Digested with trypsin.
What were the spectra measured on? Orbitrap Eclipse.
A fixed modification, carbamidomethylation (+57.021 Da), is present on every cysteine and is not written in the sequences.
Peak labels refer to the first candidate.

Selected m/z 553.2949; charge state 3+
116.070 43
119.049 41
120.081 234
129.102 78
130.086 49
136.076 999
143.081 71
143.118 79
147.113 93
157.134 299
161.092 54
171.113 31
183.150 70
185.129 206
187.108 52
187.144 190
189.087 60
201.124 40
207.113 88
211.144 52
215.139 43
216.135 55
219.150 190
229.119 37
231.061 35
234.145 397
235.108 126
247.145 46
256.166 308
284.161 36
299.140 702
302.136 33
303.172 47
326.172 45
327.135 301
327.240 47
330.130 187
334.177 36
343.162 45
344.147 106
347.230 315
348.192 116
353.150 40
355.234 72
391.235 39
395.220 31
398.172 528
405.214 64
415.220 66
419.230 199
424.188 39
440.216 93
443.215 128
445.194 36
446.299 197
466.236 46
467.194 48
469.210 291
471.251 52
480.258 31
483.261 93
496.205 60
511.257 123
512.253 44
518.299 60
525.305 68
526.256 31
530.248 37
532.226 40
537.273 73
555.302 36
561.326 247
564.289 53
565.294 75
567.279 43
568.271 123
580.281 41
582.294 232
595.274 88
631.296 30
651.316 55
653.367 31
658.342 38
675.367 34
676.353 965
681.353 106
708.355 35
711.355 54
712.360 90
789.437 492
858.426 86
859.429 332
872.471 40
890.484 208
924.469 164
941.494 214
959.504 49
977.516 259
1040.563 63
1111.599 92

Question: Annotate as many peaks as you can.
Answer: y1 at 147.113, y2 at 234.145, y3 at 347.230, y4 at 446.299, y5 at 561.326, y6 at 676.353, y7 at 789.437, y7²⁺ at 395.220, y8 at 890.484, y9 at 977.516, b2 at 327.135, b3 at 398.172, b4 at 511.257, b5 at 582.294, y1-H2O at 129.102, y1-NH3 at 130.086, y2-H2O at 216.135, y4-NH3²⁺ at 215.139, y6-H2O at 658.342, y8-H2O at 872.471, y9-H2O at 959.504, y9-H2O²⁺ at 480.258, a2 at 299.140, a4 at 483.261, internal AV-CO at 143.118, internal AI-CO at 157.134, internal ST-CO at 161.092, internal AV at 171.113, internal AI at 185.129, internal VS at 187.108, internal ST at 189.087, internal LS at 201.124, internal YA-CO at 207.113, internal LN(+0.98) at 229.119, internal N(+0.98)D at 231.061, internal YA at 235.108, internal AIA at 256.166, internal N(+0.98)DV at 330.130, internal LN(+0.98)D at 344.147, internal YAI at 348.192, internal AIAV at 355.234, internal DVLS at 415.220, internal YAIA at 419.230, internal LN(+0.98)DV at 443.215, internal TLN(+0.98)D at 445.194, imm. Y at 136.076

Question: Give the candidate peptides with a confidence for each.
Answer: YYAIAVSTLN(+0.98)DVLSK (confidence 99%)